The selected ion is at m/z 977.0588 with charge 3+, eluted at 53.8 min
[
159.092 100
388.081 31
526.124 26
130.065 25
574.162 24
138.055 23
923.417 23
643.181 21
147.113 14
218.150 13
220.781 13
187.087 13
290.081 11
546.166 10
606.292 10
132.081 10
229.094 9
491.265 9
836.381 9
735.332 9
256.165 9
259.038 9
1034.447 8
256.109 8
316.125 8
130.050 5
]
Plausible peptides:
1. C(pyrocam)DEWSVNSGGNIEC(cam)ESAQSTEDC(cam)IAK [about even]
Measured neutral mass: 2928.155 Da
Assignments:
147.113,y1
218.150,y2
491.265,y4
606.292,y5
735.332,y6
836.381,y7
923.417,y8
259.038,b2
388.081,b3
574.162,b4
1034.447,y9-NH3
643.181,b5-H2O
546.166,a4
229.094,internal GGN
290.081,internal EC(cam)
316.125,internal NSGG
159.092,immonium W

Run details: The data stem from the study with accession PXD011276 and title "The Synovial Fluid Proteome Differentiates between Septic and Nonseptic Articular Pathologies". The origin of the sample is Equus caballus. Recorded for this sample: material: synovial fluid; health: osteoarthritis; extract: ProteoMiner low-abundance protein enrichment, on-bead tryptic digest. Proteolytic enzyme: trypsin. Which instrument? Q Exactive.